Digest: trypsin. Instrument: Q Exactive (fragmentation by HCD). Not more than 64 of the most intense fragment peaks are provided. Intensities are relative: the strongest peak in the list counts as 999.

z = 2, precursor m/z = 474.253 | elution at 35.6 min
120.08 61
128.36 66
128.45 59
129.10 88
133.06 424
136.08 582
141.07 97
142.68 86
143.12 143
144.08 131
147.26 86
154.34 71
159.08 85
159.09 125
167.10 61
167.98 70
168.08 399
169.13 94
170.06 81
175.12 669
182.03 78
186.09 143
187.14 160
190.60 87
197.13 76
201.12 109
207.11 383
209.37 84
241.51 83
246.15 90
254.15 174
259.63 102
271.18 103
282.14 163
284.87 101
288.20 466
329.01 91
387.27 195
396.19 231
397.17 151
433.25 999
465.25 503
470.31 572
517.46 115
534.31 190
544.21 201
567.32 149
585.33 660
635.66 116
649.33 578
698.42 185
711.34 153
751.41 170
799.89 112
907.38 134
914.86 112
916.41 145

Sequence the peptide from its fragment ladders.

Converting the precursor at m/z 474.253 (2+) to neutral mass gives 946.491 Da.

y ladder, read from the C-terminal end, beginning with water plus a proton (19.018):
y1 175.12: +156.10 = R
y2 288.20: +113.08 = L/I
y3 387.27: +99.07 = V
y4 534.31: +147.04 = M(+15.99)
y5 649.33: +115.02 = D
Intact peptide (MH+) less the final y ion: 298.17 = an open gap

These steps get as far as [gap 298.17]DM[Oxidation]VLR, leaving the gaps open. Leu and Ile weigh the same, so both are written L.

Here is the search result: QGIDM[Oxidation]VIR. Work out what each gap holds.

298.17 Da is QGI, whose residues add up to 298.164.
Total: 946.491 Da calculated, 946.491 Da from the precursor.

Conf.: high
Peak assignments:
175.12 y_1
585.33 y_5-CH4SO
649.33 y_5
470.31 y_4-CH4SO
465.25 precursor-H2O²⁺
288.20 y_2
168.08 b_2-H2O
396.19 b_4-H2O
544.21 b_5-NH3
387.27 y_3
534.31 y_4
282.14 b_3-NH3
397.17 b_4-NH3
186.09 b_2
271.18 a_3